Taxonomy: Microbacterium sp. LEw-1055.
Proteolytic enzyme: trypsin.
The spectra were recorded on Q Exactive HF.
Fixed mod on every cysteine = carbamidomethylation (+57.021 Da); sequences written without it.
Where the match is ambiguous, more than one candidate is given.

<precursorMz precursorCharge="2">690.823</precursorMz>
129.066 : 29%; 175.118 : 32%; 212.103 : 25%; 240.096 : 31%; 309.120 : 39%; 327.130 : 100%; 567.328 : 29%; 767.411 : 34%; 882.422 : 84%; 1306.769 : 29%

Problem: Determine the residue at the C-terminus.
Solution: Arginine, written R.

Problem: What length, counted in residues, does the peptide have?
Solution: 12 residues in total.

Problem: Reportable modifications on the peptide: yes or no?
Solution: Yes, as follows: cyclisation to pyroglutamate on the N-terminus.

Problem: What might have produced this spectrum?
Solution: [-17.0265]-QQSATDAETYKR
Posterior probability: 0.99

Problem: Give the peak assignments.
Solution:
175.118,y1
567.328,y4
767.411,y6
882.422,y7
240.096,b2
327.130,b3
309.120,b3-H2O
212.103,a2

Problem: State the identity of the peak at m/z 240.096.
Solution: Assignment for m/z 240.096: b2, i.e. the first 2 residues (QQ), charge 1+.

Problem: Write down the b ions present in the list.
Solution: b2 and b3.

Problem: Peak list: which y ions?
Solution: y1, y4, y6 and y7.